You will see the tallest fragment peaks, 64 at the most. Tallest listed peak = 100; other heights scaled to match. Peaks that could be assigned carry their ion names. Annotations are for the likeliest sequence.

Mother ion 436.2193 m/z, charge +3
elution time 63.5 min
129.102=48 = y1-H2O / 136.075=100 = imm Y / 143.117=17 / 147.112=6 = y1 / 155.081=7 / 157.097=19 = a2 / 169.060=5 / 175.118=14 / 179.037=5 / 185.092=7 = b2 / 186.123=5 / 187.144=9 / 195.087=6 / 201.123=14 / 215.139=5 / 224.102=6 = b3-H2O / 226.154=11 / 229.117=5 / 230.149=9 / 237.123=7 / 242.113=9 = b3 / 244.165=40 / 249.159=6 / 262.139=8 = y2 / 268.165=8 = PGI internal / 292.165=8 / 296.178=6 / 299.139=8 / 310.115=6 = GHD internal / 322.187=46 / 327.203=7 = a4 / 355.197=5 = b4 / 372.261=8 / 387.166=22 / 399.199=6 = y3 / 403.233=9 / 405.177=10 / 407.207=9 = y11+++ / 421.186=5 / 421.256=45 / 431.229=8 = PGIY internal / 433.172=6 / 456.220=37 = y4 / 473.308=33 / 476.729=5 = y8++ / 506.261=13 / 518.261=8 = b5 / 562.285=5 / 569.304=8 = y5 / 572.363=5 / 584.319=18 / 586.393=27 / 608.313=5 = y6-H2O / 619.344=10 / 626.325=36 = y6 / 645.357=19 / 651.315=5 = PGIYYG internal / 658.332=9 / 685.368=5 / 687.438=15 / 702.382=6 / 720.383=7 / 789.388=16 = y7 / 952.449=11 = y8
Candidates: {"SPGIYYGIGHDK": "99%"}
Chemical formula: C60H87N15O18; Intensity explained: 43%; Backbone bonds with an ion: 11 of 11; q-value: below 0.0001; Observed mass: 1305.636 Da; Residues whose order the peaks leave open: none

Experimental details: Anaerobic cultures treated 4 h with 50 µM urolithin M6 or DMSO; cells pelleted, PBS-washed, sonicated in Tris/NaCl lysis buffer with protease inhibitors; soluble proteins analysed by untargeted LC-MS/MS on an Orbitrap Fusion. Conditions of this sample: material: cell lysate; treatment: vehicle (DMSO); time: 4 h. Protein digestion was performed with trypsin. What were the spectra measured on? Orbitrap Fusion.